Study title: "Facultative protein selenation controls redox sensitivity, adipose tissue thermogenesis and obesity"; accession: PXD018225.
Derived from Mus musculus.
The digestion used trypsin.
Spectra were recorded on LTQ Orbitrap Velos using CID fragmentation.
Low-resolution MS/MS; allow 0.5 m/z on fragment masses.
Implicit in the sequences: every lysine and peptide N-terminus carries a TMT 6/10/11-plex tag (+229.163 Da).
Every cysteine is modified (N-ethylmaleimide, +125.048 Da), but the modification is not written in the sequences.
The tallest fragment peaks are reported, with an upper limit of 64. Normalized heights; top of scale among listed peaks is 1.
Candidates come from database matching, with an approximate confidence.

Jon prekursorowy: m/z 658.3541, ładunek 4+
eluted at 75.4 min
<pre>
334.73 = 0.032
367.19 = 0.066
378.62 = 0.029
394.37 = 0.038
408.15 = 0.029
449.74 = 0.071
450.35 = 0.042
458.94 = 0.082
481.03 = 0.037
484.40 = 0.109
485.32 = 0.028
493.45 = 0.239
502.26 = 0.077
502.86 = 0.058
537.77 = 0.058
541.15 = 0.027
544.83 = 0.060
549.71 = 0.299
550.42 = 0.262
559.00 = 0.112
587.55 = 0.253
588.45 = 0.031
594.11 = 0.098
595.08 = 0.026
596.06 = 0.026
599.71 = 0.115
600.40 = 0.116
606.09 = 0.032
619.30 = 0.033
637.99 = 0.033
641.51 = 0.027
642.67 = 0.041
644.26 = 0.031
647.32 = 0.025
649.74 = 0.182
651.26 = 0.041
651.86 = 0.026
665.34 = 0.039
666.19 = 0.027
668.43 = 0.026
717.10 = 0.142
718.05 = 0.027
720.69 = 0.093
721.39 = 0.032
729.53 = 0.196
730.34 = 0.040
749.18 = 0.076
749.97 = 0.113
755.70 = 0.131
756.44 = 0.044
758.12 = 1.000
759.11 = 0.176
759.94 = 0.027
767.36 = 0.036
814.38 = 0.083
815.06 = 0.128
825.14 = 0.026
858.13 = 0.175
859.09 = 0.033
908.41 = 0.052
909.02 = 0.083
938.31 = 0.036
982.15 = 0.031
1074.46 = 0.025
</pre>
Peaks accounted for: {"367.19": "b1", "458.94": "b6²⁺", "493.45": "a3 or b7-H2O²⁺", "559.00": "b8²⁺", "587.55": "b9²⁺", "619.30": "y3", "668.43": "b4", "717.10": "b11²⁺", "729.53": "y10²⁺", "755.70": "y18³⁺", "756.44": "y4", "758.12": "y11²⁺", "767.36": "b12²⁺", "814.38": "y12²⁺", "825.14": "b13²⁺", "858.13": "y13²⁺", "982.15": "y15²⁺"}
Interpretation: HPGFFTSIGQMTDLIHNEK
Estimated confidence: high, 99%
Modifications: only the fixed ones; Calculated monoisotopic mass: 2629.3728 Da; Error: +5.5 ppm; Explained intensity: 46%; Bond coverage: 11 of 18; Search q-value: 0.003; Protein: Prolyl 4-hydroxylase subunit alpha-1 (P4ha1, Q60715); Specificity: one end was not made by the enzyme